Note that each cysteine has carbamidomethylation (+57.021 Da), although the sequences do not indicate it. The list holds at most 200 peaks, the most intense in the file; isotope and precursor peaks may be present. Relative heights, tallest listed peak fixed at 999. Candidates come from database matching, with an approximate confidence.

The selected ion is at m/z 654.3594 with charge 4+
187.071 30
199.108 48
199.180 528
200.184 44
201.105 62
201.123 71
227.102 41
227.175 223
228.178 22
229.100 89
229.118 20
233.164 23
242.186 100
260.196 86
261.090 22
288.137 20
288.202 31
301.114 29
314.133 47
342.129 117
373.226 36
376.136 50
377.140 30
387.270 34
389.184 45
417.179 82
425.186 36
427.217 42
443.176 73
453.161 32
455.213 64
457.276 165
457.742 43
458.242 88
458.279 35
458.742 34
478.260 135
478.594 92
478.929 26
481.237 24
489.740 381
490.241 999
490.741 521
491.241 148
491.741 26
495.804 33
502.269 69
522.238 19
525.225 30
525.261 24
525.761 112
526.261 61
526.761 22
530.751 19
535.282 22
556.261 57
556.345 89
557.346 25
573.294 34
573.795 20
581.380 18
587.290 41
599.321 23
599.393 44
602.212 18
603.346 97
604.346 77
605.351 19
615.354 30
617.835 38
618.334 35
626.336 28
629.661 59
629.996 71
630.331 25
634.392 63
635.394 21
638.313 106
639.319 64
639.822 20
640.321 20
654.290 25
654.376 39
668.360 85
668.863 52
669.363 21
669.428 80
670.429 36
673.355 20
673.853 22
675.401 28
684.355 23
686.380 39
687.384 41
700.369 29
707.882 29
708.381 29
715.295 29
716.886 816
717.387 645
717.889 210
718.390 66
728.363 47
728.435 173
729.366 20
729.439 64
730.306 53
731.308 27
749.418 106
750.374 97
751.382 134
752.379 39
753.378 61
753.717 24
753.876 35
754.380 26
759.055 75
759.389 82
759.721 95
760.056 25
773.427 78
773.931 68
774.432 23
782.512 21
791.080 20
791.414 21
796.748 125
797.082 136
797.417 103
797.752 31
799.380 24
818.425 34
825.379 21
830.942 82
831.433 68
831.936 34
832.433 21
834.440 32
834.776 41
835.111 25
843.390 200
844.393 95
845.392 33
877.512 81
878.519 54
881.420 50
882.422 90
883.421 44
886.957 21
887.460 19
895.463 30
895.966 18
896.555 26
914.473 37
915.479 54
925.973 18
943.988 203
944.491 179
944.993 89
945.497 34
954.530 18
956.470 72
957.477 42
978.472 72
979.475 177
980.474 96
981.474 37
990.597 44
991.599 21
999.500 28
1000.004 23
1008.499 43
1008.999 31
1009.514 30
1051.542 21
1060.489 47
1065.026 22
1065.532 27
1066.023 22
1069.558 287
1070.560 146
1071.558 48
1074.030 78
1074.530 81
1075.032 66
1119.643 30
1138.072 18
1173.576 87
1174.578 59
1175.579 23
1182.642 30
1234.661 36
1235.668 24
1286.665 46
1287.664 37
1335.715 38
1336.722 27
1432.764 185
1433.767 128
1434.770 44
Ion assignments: 260.196 y2; 634.392 y5; 749.418 y6; 877.512 y7; 990.597 y8; 495.804 y8^2; 1119.643 y9; 1234.661 y10; 617.835 y10^2; 1335.715 y11; 668.360 y11^2; 1432.764 y12; 716.886 y12^2; 478.260 y12^3; 773.427 y13^2; 830.942 y14^2; 895.463 y15^2; 943.988 y16^2; 629.661 y16^3; 1074.030 y18^2; 1138.072 y19^2; 759.055 y19^3; 796.748 y20^3; 834.440 y21^3; 227.175 b2; 599.393 b5; 728.435 b6; 954.530 b8; 1069.558 b9; 535.282 b9^2; 1182.642 b10; 242.186 y2-18; 707.882 y12-18^2; 886.957 y15-17^2; 999.500 y17-18^2; 1065.026 y18-18^2; 581.380 b5-18; 1051.542 b9-18; 199.180 a2; 199.108 int PT; 201.123 int DI-28; 227.102 int EP; 229.118 int DI; 261.090 int ME; 314.133 int PTD; 342.129 int PED; 373.226 int IKM; 389.184 int KME; 427.217 int DIPT; 443.176 int PTDE; 455.213 int PEDI; 502.269 int IKME; 556.261 int PTDEL; 684.355 int PTDELK; 200.184 a2 M+1; 228.178 b2 M+1; 478.594 y12^3 M+1; 478.929 y12^3 M+2; 618.334 y10^2 M+1; 629.996 y16^3 M+1; 630.331 y16^3 M+2; 635.394 y5 M+1; 668.863 y11^2 M+1; 669.363 y11^2 M+2; 708.381 y12-18^2 M+1; 717.387 y12^2 M+1; 717.889 y12^2 M+2; 718.390 y12^2 M+3; 729.439 b6 M+1; 759.389 y19^3 M+1; 759.721 y19^3 M+2; 760.056 y19^3 M+3; 773.931 y13^2 M+1; 774.432 y13^2 M+2; 797.082 y20^3 M+1; 797.417 y20^3 M+2; 797.752 y20^3 M+3; 834.776 y21^3 M+1; 835.111 y21^3 M+2; 878.519 y7 M+1; 887.460 y15-17^2 M+1; 895.966 y15^2 M+1; 944.491 y16^2 M+1; 944.993 y16^2 M+2; 945.497 y16^2 M+3; 991.599 y8 M+1; 1000.004 y17-18^2 M+1; 1065.532 y18-18^2 M+1; 1070.560 b9 M+1; 1071.558 b9 M+2; 1074.530 y18^2 M+1; 1075.032 y18^2 M+2; 1235.668 y10 M+1; 1336.722 y11 M+1; 1433.767 y12 M+1; 1434.770 y12 M+2
Matches:
* IIIKMEPEDIPTDELKDFNIIK (secure, 99%)
Modified residues: none
Elemental formula: C119H196N26O37S
Monoisotopic mass: 2613.3975 Da
Source protein: Zinc finger and BTB domain-containing protein 1 (ZBTB1, Q9Y2K1)
Protein's organism: Homo sapiens
Observed mass: 2613.408 Da
Order not shown by the fragments: F18-I20, I21-K22

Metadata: The material is from Homo sapiens. Recorded for this sample: strain: HEK293T; material: cells. The protease used was trypsin. Fragmentation was done with HCD.